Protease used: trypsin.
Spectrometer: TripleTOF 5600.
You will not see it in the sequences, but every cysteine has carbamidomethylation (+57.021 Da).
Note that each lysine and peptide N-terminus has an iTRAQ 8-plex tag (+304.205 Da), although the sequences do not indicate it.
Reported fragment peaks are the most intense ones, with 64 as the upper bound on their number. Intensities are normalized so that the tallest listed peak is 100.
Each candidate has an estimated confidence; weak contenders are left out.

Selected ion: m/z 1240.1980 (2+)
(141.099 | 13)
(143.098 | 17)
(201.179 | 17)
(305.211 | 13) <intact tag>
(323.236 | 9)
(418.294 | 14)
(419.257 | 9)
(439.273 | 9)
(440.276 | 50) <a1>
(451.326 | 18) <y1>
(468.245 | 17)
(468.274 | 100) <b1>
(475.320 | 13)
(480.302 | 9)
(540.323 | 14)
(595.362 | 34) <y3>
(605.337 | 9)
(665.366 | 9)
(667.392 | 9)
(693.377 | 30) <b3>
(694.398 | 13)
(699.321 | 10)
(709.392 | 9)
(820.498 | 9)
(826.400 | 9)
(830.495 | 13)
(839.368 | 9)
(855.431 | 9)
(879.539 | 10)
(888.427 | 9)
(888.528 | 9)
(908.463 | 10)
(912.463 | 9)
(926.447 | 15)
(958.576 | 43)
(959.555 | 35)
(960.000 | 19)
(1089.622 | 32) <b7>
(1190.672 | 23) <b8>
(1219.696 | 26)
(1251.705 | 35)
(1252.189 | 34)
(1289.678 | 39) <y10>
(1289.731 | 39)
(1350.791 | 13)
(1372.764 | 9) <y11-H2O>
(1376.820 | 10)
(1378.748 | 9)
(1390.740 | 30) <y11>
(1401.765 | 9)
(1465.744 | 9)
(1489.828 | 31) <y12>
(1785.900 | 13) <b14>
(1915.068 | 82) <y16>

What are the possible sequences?
YPQPSLVTPPESANVGSK
Conf.: firm, 99%
Also possible: none

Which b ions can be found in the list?
b1, b3, b7, b8 and b14.

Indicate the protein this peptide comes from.
GST C-terminal domain-containing protein (Ahy_A09g041808, A0A445BDU3), residues 38 to 55.

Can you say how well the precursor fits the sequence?
Error in ppm: +9.5 (calculated m/z 1240.1863).

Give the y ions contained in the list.
y1, y3, y10, y11, y12 and y16.